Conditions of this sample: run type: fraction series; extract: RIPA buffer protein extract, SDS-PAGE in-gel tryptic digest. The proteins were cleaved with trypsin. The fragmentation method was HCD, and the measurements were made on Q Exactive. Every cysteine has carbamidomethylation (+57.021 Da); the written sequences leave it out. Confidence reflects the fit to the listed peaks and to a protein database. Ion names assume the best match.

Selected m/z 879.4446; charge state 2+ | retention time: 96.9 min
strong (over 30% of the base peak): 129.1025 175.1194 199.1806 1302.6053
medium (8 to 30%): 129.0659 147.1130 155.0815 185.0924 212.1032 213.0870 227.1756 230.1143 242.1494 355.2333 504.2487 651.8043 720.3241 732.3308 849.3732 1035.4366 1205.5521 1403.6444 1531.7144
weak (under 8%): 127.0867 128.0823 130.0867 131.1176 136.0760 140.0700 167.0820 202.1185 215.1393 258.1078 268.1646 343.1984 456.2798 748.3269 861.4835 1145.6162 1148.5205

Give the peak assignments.
127.0867 internal-PG-CO
155.0815 internal-PG
175.1194 y1
199.1806 a2
202.1185 internal-QT-CO
212.1032 internal-QT-H2O
227.1756 b2
230.1143 internal-QT
242.1494 internal-IQ
268.1646 internal-PGL
343.1984 internal-IQT
355.2333 b3
456.2798 b4
504.2487 y4
651.8043 y11^2
720.3241 y6
849.3732 y7
1035.4366 y8
1148.5205 y9
1205.5521 y10
1302.6053 y11
1403.6444 y12
1531.7144 y13

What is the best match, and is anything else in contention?
IIQTPGLWESESQNR, 99%

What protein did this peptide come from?
small monomeric GTPase (RAB18, A0A674GXU5), residues 212 to 226.

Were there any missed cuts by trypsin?
Zero.

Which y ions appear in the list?
y1, y4, y6, y7, y8, y9, y10, y11, y12 and y13.

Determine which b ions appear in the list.
b2, b3 and b4.